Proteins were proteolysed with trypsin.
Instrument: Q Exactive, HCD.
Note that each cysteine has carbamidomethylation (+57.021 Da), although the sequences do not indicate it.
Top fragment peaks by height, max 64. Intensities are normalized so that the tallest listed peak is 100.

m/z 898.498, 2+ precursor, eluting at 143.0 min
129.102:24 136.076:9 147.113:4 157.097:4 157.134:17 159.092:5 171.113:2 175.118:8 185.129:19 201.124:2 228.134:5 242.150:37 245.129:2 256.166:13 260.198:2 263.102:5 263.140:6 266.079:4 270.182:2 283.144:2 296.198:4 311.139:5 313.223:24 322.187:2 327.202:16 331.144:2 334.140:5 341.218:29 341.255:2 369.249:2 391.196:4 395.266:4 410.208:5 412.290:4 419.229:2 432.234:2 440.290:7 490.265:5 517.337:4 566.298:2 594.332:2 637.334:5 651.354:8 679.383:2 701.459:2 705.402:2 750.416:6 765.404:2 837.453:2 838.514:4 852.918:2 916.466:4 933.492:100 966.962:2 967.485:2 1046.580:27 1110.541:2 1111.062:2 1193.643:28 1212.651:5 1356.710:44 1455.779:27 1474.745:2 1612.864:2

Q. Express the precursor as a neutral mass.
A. Mass (neutral) 1794.981 Da, computed as (m/z − 1.00728) × 2.

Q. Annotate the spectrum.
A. 129.10 [int. GV-CO] | 136.08 [Y immonium] | 157.10 [int. GV] | 157.13 [a2] | 159.09 [W immonium] | 171.11 [int. IG] | 175.12 [y1] | 185.13 [b2] | 242.15 [b3] | 256.17 [int. GVV] | 263.14 [int. VY] | 270.18 [int. IGV] | 283.14 [int. YF-CO] | 311.14 [int. YF] | 313.22 [a4] | 341.22 [b4] | 369.25 [int. IGVV] | 410.21 [int. VYF] | 412.29 [a5] | 419.23 [int. GVVY] | 432.23 [y3] | 440.29 [b5] | 750.42 [b7] | 765.40 [y6] | 916.47 [y8-NH3] | 933.49 [y8] | 1046.58 [y9] | 1193.64 [y10] | 1356.71 [y11] | 1455.78 [y12]

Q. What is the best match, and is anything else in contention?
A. AIGVVYFLPAGYLWAR
Match confidence: 99%